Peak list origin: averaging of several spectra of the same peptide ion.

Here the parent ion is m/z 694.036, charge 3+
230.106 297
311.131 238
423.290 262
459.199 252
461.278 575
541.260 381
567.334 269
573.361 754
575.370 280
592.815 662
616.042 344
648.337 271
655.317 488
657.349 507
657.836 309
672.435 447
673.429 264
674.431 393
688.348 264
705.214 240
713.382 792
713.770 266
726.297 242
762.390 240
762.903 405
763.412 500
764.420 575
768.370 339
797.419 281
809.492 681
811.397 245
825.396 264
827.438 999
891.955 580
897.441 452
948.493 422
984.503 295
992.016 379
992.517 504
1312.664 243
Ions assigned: 573.361 (y5) | 672.435 (y6 +V) | 809.492 (y7 +H) | 1312.664 (y12) | 713.382 (y13 2+ +L) | 762.903 (y14 2+ +V) | 827.438 (y15 2+ +E) | 891.955 (y16 2+ +E) | 948.493 (y17 2+ +I) | 992.016 (y18 2+ +S) | 655.317 (b6) | 897.441 (b8 +LE) | 984.503 (b9 +S) | 992.517 (y9-NH3) | 648.337 (y12-NH3 2+) | 688.348 (precursor-NH3 3+) | 459.199 (internal-SIEE) | 673.429 (y6 isotope) | 763.412 (y14 2+ isotope)
Candidates, best first:
#1 PSIEEVLESSAEHVIATLR (prob. 99%)
Elemental formula: C90H150N24O32
Theoretical neutral mass: 2079.0848 Da
Cleavages seen: 12 of 18
Stretches of unproven order: S10-E12, I15-R19

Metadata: The biological material was derived from Zea mays. Spectra were acquired by CID fragmentation.